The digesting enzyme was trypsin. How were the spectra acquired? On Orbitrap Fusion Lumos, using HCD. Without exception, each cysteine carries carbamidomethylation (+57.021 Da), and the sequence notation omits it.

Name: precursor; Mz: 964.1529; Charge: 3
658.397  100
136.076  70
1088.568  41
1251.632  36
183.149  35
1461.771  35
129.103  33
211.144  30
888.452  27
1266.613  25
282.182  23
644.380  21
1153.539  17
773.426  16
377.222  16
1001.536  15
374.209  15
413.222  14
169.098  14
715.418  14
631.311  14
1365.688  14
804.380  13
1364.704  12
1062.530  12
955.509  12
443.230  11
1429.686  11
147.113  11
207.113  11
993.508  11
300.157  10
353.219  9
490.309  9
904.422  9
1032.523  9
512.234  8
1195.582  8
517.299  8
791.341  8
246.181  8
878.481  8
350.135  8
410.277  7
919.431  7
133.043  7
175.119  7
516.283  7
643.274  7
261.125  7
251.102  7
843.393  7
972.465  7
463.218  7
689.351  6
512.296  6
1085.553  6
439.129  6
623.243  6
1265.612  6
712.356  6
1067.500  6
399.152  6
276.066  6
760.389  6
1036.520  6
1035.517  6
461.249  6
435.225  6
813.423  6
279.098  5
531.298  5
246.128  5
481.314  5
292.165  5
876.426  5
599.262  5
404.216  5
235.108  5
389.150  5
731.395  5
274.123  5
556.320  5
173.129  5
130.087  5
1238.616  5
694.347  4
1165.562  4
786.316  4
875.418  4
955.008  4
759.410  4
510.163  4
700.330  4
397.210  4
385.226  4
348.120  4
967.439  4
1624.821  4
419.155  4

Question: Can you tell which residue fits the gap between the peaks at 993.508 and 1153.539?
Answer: Subtraction gives 160.031, which matches the residue mass of cysteine (C) with carbamidomethylation (160.031).

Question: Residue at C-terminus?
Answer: K = lysine.

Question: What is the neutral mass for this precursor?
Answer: By the relation M = (m/z − 1.00728) × 3, M is 2889.437 Da.

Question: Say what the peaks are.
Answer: 129.10 (y1-H2O); 130.09 (y1-NH3); 133.04 (immonium C(cam)); 136.08 (immonium Y); 147.11 (y1); 169.10 (internal PA); 183.15 (internal PL-CO); 207.11 (a2); 211.14 (internal PL); 235.11 (b2); 246.13 (internal CI-CO); 246.18 (y2); 251.10 (internal YS); 261.13 (internal YP); 274.12 (internal CI); 276.07 (internal DC); 279.10 (internal YD); 282.18 (internal PAI); 292.17 (internal YK); 350.14 (internal AYD); 353.22 (internal PAIA); 374.21 (internal IYP); 377.22 (y3); 389.15 (internal DCI); 397.21 (internal DPAL); 399.15 (internal DDPA); 410.28 (internal KPAI); 413.22 (internal PALM); 439.13 (internal YDC); 443.23 (b4-NH3); 463.22 (internal IAYD); 490.31 (y4); 510.16 (internal AYDC); 516.28 (internal PAIAY); 531.30 (b5); 631.31 (internal PAIAYD); 644.38 (b6); 658.40 (y6); 689.35 (internal PLYSID); 715.42 (b7); 731.40 (y13++); 773.43 (y7); 878.48 (b8); 888.45 (y8); 993.51 (b9); 1001.54 (y9); 1088.57 (y10); 1153.54 (b10); 1165.56 (b20++); 1251.63 (y11); 1266.61 (b11); 1364.70 (y12); 1429.69 (b12); 1461.77 (y13); 1624.82 (y14)

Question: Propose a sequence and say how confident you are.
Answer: AYKPAIAYDCIYPLYSIDDPALMVK [99%]

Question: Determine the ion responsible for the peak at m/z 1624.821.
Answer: The peak at m/z 1624.821 belongs to y14, i.e. the last 14 residues (YPLYSIDDPALMVK), charge 1+.

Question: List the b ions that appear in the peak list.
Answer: b2, b5, b6, b7, b8, b9, b10, b11, b12 and b20.

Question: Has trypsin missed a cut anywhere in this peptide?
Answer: No site was missed.

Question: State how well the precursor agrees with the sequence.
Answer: m/z calculated: 964.1517. Resulting error: +1.2 ppm.